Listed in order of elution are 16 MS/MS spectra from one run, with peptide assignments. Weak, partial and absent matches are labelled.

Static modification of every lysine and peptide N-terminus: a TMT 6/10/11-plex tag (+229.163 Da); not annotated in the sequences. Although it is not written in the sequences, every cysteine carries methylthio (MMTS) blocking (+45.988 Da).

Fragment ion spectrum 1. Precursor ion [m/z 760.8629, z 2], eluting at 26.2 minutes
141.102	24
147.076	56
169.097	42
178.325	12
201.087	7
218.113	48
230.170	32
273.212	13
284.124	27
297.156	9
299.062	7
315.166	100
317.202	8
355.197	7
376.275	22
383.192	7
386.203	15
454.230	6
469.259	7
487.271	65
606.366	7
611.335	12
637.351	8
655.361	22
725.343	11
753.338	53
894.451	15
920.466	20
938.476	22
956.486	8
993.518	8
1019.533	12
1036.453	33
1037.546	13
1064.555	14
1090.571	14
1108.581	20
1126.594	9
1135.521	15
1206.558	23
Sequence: STS[Phospho]PAPADVAPAQ
Probability: 85%
Next best: ST[Phospho]SPAPADVAPAQ, 10%
Positional isomers that this scan does not fully resolve.
Ion assignments, taking the likeliest candidate:
315.166  y3
487.271  b3-H3PO4
147.076  y1
753.338  b5
218.113  y2
169.097  PA internal
1036.453  b8
230.170  tag ion
284.124  PAD internal
141.102  PA-CO internal
1206.558  b10
655.361  b5-H3PO4
938.476  b8-H3PO4
1108.581  b10-H3PO4
1135.521  b9
386.203  y4
1037.546  b9-H3PO4
725.343  a5
297.156  y3-H2O
317.202  b1
383.192  PADV internal
201.087  y2-NH3
454.230  PADVA internal

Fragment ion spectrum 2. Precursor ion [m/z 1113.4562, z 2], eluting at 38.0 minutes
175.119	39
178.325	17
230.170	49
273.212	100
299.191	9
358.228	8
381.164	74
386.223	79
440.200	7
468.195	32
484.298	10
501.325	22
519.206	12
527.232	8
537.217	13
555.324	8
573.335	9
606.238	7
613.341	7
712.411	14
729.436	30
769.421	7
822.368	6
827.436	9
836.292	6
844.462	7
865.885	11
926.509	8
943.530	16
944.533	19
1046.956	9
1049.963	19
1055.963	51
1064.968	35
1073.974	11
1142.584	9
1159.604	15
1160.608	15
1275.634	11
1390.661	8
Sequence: CSSS[Phospho]DDDTDVDVEGLRR as its M+2 isotope
Probability: 40%
Next best: CS[Phospho]SSDDDTDVDVEGLRR as its M+2 isotope, 25%; CSS[Phospho]SDDDTDVDVEGLRR as its M+2 isotope, 25%
Positional isomers that this scan does not fully resolve.
Ion assignments, taking the likeliest candidate:
230.170  tag ion
175.119  y1
729.436  y6
501.325  y4
944.533  y8 13C
943.530  y8
1160.608  y10 13C
1159.604  y10
712.411  y6-NH3
484.298  y4-NH3
827.436  y7-NH3
1142.584  y10-NH3
926.509  y8-NH3
613.341  y5-NH3
844.462  y7

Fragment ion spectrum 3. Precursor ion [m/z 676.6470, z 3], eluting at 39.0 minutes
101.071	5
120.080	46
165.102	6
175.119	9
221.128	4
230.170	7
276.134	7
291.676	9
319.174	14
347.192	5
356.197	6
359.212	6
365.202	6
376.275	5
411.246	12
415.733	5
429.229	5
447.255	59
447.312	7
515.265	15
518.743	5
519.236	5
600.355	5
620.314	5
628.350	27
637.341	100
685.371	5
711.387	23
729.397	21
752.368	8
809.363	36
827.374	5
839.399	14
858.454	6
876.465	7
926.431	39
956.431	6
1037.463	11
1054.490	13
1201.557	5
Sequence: Q[Deamidated]S[Phospho]SLTFQSSDPEHVR
Probability: 90%
Ion assignments:
637.341  y5
120.080  Imm-F
926.431  y8
809.363  b5-H2O
628.350  b4-H3PO4
729.397  b5-H3PO4
515.265  b3-H3PO4
839.399  y7
319.174  y5 2+
1054.490  y9
411.246  y3
1037.463  y9-NH3
175.119  y1
752.368  y6
876.465  b6-H3PO4
276.134  FQ internal
230.170  tag ion
956.431  b6-H2O
359.212  b1
620.314  y5-NH3
827.374  b5
1201.557  y10
101.071  Imm-Q
518.743  y9-H2O 2+
519.236  y9-NH3 2+

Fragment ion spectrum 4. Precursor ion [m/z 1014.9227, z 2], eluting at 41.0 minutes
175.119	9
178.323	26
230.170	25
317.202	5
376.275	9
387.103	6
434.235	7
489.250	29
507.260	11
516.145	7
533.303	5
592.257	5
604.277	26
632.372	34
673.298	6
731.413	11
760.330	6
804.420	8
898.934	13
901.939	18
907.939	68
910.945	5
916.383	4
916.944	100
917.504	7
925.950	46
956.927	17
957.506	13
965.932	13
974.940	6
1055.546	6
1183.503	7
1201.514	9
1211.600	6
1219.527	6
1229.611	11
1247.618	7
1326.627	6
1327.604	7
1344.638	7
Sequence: SGDN[Deamidated]S[Phospho]S[Phospho]SSLGDVVTGTR
Probability: 90%
Ion assignments:
632.372  y6
489.250  b3
604.277  b4
230.170  tag ion
965.932  parent-H3PO4 2+
175.119  y1
804.420  y8
917.504  y9
434.235  y4
673.298  b5-H3PO4
317.202  b1
533.303  y5

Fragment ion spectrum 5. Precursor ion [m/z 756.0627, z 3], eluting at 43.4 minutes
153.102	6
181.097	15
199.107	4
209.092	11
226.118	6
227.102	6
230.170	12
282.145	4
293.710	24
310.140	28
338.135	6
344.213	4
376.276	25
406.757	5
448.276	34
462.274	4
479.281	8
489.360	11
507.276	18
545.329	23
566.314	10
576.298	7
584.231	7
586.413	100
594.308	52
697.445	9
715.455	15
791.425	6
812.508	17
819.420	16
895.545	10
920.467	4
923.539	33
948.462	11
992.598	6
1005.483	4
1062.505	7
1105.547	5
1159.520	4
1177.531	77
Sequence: GGYSPQEGGDPPT[Dehydrated]PEPLK
Probability: 90%
Ion assignments:
586.413  y3
1177.531  b10
594.308  b4
448.276  y6 2+
310.140  DPP internal
376.276  y1
293.710  y3 2+
545.329  y8 2+
507.276  b3
812.508  y5
819.420  b6
715.455  y4
181.097  PT[Dehydrated] internal
230.170  tag ion
209.092  PE-H2O internal
948.462  b7
489.360  y2
895.545  y6
566.314  a4
697.445  y4-H2O
479.281  a3
576.298  b4-H2O
584.231  PQEGGD internal
1062.505  b9
226.118  PQ internal
227.102  PE internal
791.425  a6
992.598  y7
153.102  PT[Dehydrated]-CO internal
406.757  y5 2+
1005.483  b8
920.467  a7
1159.520  b10-H2O
344.213  b2
199.107  PE-CO internal

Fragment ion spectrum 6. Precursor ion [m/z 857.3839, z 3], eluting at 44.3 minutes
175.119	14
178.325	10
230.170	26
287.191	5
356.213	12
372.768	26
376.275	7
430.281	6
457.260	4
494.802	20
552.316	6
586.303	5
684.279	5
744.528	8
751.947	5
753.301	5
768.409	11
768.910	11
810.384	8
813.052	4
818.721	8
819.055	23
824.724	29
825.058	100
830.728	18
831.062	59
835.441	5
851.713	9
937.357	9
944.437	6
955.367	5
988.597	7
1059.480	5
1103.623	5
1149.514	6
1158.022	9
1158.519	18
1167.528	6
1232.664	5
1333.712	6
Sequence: GS[Phospho]TESCN[Deamidated]TTTEDEDLKVR
Probability: 90%
Ion assignments:
824.724  parent-H3PO4 3+
372.768  y4 2+
230.170  tag ion
494.802  y6 2+
175.119  y1
356.213  b2-H3PO4
768.910  y11 2+ 13C
768.409  y11 2+
851.713  parent-NH3 3+
937.357  b7-H3PO4
744.528  y4
988.597  y6
552.316  y7 2+
430.281  y5 2+
1333.712  y9
287.191  b1
1232.664  y8
1103.623  y7
586.303  b4-H3PO4
753.301  b5-H2O
684.279  b4
457.260  b3-H3PO4

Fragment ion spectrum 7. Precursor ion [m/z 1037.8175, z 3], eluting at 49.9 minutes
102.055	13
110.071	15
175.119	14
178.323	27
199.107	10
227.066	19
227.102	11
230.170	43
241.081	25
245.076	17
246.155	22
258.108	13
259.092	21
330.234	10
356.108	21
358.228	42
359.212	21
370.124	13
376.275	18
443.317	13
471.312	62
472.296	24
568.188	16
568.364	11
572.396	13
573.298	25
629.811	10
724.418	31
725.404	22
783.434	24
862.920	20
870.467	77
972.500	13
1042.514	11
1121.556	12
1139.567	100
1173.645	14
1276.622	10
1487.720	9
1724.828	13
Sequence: QIPSS[Phospho]PLQQPAS[Phospho]PNHPGDSPLPTEAR as its M+1 isotope
Probability: 75%
Next best: QIPS[Phospho]SPLQQPAS[Phospho]PNHPGDSPLPTEAR as its M+1 isotope, 20%
Positional isomers that this scan does not fully resolve.
Ion assignments, taking the likeliest candidate:
1139.567  y11
870.467  y8
471.312  b2
230.170  tag ion
358.228  b1
724.418  b5-H3PO4
573.298  y5
783.434  y7
246.155  y2
862.920  y17-H3PO4 2+
110.071  Imm-H
175.119  y1
102.055  Imm-E
1724.828  y17-H3PO4
443.317  a2
1121.556  y11-H2O
568.364  b3
1042.514  y10
330.234  a1
199.107  PT internal
629.811  y12-H2O 2+
1276.622  y12
1487.720  y14

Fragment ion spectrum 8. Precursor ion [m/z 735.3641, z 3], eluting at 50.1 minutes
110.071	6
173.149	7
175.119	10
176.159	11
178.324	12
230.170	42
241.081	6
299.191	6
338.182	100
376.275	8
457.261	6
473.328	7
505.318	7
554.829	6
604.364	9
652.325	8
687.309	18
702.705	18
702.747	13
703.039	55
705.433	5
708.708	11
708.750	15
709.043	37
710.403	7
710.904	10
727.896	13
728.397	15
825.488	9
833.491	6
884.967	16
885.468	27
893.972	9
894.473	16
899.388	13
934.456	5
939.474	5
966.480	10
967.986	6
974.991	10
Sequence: S[Phospho]HTDVKVPDFSDYR
Probability: 85%
Ion assignments:
338.182  y2
230.170  tag ion
885.468  b12-H3PO4 2+ 13C
702.705  parent-H3PO4 3+
687.309  y5
884.967  b12-H3PO4 2+
728.397  y10 2+ 13C
899.388  y7
727.896  y10 2+
710.904  b9-H3PO4 2+ 13C
175.119  y1
604.364  b7-H3PO4 2+
652.325  b4-H3PO4
710.403  b9-H3PO4 2+
110.071  Imm-H
554.829  b6-H3PO4 2+

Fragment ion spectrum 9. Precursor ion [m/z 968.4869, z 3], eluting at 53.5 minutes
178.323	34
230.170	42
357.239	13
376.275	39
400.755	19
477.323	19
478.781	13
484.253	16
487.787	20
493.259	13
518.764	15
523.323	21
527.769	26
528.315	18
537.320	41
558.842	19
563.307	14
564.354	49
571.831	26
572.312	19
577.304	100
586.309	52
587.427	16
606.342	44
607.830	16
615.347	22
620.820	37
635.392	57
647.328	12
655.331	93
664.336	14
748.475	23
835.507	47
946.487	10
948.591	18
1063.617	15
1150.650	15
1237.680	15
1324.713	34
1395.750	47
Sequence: KGS[Phospho]SSSVCSVASSSDISLASTK as its M+2 isotope
Probability: 90%
Next best: KGSS[Phospho]SSVCSVASSSDISLASTK as its M+2 isotope, 10%
Positional isomers that this scan does not fully resolve.
Ion assignments, taking the likeliest candidate:
577.304  b7-H2O 2+
655.331  b9-H3PO4 2+
635.392  y4
586.309  b7 2+
564.354  y3
1395.750  y12
835.507  y6
230.170  tag ion
537.320  b7-H3PO4 2+
376.275  y1
1324.713  y11
527.769  b6-H2O 2+
748.475  y5
487.787  b6-H3PO4 2+
477.323  y2
400.755  b4-H3PO4 2+
948.591  y7
587.427  b1
484.253  b5-H2O 2+
1150.650  y9
1063.617  y8
1237.680  y10
357.239  b3-H3PO4 2+
493.259  b5 2+

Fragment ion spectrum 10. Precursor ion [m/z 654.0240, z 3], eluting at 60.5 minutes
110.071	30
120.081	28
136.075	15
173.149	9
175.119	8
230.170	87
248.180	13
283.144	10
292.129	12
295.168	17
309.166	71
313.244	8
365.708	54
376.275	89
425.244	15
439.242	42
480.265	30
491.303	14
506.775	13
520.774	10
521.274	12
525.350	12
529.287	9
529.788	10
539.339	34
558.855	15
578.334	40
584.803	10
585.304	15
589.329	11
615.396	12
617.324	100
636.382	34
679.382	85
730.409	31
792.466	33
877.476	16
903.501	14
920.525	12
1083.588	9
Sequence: SYHIFYQITSN[Deamidated]K
Probability: 99%
Ion assignments:
617.324  b3
376.275  y1
230.170  tag ion
679.382  y4
309.166  b3 2+
365.708  b4 2+
439.242  b5 2+
578.334  y3
792.466  y5
730.409  b4
110.071  Imm-H
480.265  b2
120.081  Imm-F
877.476  b5
136.075  Imm-Y
903.501  y6-NH3
491.303  y2
292.129  YQ internal
521.274  b6 2+ 13C
920.525  y6
589.329  a3
584.803  b7 2+
520.774  b6 2+
1083.588  y7

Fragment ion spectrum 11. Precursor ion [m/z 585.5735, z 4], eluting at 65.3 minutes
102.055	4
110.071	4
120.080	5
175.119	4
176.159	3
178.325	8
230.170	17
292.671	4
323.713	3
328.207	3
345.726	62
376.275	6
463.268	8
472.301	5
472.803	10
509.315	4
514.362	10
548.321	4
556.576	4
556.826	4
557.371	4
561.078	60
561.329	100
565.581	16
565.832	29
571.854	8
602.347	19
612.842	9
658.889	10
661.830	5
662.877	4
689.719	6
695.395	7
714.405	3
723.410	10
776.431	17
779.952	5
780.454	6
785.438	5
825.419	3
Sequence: S[Phospho]REVLELGQ[Deamidated]VLDTGKR
Probability: 80%
Ion assignments:
561.329  parent-H3PO4 4+ 13C
345.726  y4 2+
561.078  parent-H3PO4 4+
602.347  y9 2+
776.431  b12-H3PO4 2+
230.170  tag ion
514.362  y2-H2O
658.889  y10 2+
723.410  y11 2+
612.842  b9-H3PO4 2+
463.268  b6-H3PO4 2+
780.454  y12 2+ 13C
779.952  y12 2+
661.830  b9 2+
548.321  b8-H3PO4 2+
292.671  b3-H3PO4 2+
509.315  y7 2+
175.119  y1
102.055  Imm-E
714.405  y11-H2O 2+
825.419  b12 2+

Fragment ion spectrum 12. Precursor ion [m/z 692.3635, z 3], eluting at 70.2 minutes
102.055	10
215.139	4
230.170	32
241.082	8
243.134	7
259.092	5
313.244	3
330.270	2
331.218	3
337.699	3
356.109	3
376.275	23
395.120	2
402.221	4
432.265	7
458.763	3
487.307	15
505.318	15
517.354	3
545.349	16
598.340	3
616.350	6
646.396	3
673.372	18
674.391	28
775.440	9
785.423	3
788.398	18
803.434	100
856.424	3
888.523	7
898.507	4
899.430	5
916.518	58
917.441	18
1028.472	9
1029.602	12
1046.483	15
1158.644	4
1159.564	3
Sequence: TTLEELLEEDGE[Dehydrated]EK
Probability: 75%
Next best: TTLEELLEEDGEE[Dehydrated]K, 15%
Positional isomers that this scan does not fully resolve.
Ion assignments, taking the likeliest candidate:
803.434  b5
916.518  b6
230.170  tag ion
674.391  b4
376.275  y1
917.441  y6
673.372  y4
788.398  y5
545.349  b3
505.318  y2
1046.483  y7
487.307  y2-H2O
1029.602  b7
102.055  Imm-E
775.440  a5
1028.472  y7-H2O
241.082  E[Dehydrated]E internal
243.134  LE internal
432.265  b2
888.523  a6
616.350  y3
259.092  EE internal
899.430  y6-H2O
1158.644  b8
215.139  TL internal
898.507  b6-H2O
331.218  b1
1159.564  y8
517.354  a3
598.340  y3-H2O
646.396  a4
785.423  b5-H2O

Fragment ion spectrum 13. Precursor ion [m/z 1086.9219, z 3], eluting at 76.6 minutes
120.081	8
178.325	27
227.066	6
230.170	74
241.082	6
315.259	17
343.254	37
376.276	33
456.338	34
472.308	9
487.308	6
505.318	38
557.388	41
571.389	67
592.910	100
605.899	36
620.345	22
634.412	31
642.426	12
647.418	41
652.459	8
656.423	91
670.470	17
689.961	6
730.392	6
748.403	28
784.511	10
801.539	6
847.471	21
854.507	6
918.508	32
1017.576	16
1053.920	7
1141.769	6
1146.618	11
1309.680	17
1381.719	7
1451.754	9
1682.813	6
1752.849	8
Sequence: ILTINKCTLADDAAYEVAVQDEK as its M+2 isotope
Probability: 99%
Ion assignments:
230.170  tag ion
571.389  b6 2+
557.388  b3
505.318  y2
343.254  b1
456.338  b2
376.276  y1
918.508  y6
748.403  y4
620.345  y3
847.471  y5
670.470  b4
1309.680  y9
315.259  a1
1017.576  y7
1146.618  y8
784.511  b5
1451.754  y11
472.308  NK internal
1752.849  y14
652.459  b4-H2O
730.392  y4-H2O
1141.769  b6
487.308  y2-H2O

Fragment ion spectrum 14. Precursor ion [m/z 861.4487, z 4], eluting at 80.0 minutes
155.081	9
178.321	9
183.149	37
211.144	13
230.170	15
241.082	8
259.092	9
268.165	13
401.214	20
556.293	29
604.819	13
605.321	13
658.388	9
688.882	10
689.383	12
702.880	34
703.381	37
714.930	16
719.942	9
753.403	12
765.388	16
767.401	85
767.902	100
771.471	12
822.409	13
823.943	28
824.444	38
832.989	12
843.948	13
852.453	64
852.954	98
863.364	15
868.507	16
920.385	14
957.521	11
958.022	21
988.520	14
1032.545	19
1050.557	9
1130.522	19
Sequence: NKFGCGPPVEIGPILAVDPLGPPTS[Phospho]PER as its M+1 isotope
Probability: 80%
Next best: NKFGCGPPVEIGPILAVDPLGPPT[Phospho]SPER as its M+1 isotope, 10%
Positional isomers that this scan does not fully resolve.
Ion assignments, taking the likeliest candidate:
767.902  b10 2+ 13C
852.954  b12 2+ 13C
767.401  b10 2+
852.453  b12 2+
824.444  b11 2+ 13C
703.381  b9 2+ 13C
183.149  PI-CO internal
702.880  b9 2+
556.293  b6 2+
823.943  b11 2+
958.022  b14 2+ 13C
401.214  y3
1130.522  y10
1032.545  y10-H3PO4
765.388  y7-H3PO4
863.364  y7
230.170  tag ion
920.385  y8
211.144  PI internal
268.165  IGP internal
822.409  y8-H3PO4
605.321  b7 2+ 13C
604.819  b7 2+
957.521  b14 2+
155.081  GP internal

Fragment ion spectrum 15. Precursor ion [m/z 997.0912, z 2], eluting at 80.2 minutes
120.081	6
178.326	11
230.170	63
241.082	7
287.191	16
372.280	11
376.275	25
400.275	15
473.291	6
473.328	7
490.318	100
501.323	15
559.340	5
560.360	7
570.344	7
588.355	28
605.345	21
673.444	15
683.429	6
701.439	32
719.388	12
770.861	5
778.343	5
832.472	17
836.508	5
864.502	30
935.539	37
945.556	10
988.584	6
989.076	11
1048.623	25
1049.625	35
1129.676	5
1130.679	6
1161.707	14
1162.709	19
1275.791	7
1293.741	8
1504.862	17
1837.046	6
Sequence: GLTSLYALILNN[Deamidated]NK
Probability: 99%
Ion assignments:
490.318  y2
230.170  tag ion
935.539  b7
701.439  b5
864.502  b6
588.355  b4
1048.623  b8
376.275  y1
605.345  y3
1162.709  b9 13C
832.472  y5
287.191  b1
400.275  b2
501.323  b3
673.444  a5
1161.707  b9
719.388  y4
372.280  a2
945.556  y6
473.328  a3
560.360  a4
570.344  b4-H2O
683.429  b5-H2O
1130.679  y8 13C
988.584  parent-NH3 2+
473.291  y2-NH3
836.508  a6
1129.676  y8

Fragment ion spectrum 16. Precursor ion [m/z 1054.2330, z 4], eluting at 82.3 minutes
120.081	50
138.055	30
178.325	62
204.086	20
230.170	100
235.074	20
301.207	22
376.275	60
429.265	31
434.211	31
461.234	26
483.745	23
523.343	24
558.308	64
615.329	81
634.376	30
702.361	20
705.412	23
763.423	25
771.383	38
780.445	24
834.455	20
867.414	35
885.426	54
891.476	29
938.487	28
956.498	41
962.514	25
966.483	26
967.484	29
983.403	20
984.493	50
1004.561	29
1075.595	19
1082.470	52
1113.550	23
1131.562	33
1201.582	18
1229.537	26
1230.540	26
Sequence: AGAEGSS[Phospho]NVFSMFDQTQIQEFKEAFT[Phospho]VIDQNR as its M+1 isotope
Probability: 50%
Next best: AGAEGSS[Phospho]NVFSMFDQT[Phospho]QIQEFKEAFTVIDQNR as its M+1 isotope, 10%; AGAEGSS[Phospho]NVFS[Phospho]MFDQTQIQEFKEAFTVIDQNR as its M+1 isotope, 5%
Positional isomers that this scan does not fully resolve.
Ion assignments, taking the likeliest candidate:
230.170  tag ion
615.329  b5
558.308  b4
885.426  b8-H3PO4
1082.470  b9
120.081  Imm-F
984.493  b9-H3PO4
771.383  b7-H3PO4
1131.562  b10-H3PO4
429.265  b3
634.376  EFK internal
1230.540  b10 13C
1229.537  b10
763.423  EFKE internal
705.412  FKEA internal
301.207  b1
983.403  b8
702.361  b6

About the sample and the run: The sample was sourced from Mus musculus. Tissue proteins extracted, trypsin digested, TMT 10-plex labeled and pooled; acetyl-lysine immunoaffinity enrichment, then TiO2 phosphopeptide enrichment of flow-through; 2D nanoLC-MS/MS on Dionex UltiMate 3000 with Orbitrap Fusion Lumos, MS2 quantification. The sample: strain: C57BL/6J; material: quadriceps muscle; extract: TiO2 phosphopeptide enrichment (acetyl-lysine flow-through); sex: female; mixed groups: young, aged, aged + Corylin, pooled reference. Protease: trypsin. MS used: Orbitrap Fusion Lumos.